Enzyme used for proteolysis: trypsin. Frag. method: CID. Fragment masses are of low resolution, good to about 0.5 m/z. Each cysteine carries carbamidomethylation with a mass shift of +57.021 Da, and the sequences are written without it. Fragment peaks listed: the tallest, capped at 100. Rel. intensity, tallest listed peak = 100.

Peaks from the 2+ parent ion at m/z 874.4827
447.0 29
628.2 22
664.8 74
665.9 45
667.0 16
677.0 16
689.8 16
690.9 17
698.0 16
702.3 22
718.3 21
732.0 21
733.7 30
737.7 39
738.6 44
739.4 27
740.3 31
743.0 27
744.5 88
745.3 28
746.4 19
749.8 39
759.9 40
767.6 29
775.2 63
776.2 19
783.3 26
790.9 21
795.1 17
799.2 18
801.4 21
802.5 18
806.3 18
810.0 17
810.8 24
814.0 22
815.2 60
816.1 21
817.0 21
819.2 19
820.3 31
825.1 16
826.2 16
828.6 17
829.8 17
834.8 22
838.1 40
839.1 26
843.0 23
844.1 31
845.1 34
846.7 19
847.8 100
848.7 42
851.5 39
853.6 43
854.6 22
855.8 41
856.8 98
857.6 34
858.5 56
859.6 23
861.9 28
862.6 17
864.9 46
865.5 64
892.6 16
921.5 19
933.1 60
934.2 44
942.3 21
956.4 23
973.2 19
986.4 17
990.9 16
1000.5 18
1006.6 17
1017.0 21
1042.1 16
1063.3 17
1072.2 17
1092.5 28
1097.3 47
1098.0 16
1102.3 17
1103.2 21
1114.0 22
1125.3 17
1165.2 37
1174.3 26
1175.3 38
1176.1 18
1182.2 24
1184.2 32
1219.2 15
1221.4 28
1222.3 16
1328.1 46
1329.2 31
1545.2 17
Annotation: y5+ (447.0), y8+ +GTI (718.3), y9+ +G (775.2), y11+ +GT (933.1), b7+ (702.3), b8+ +I (815.2), precursor-H2O++ (865.5), y9+ isotope (776.2), b8+ isotope (816.1), y11+ isotope (934.2)
Candidate sequences:
- VDIFVAGIGTGGTISGVGK (0.99)
Mods: none; Molecular formula: C78H130N20O25; Theoretical neutral mass: 1746.9516 Da; Mass error: -0.4 ppm; Residues whose order the peaks leave open: V1-G7, G9-T10, G12-I14, S15-K19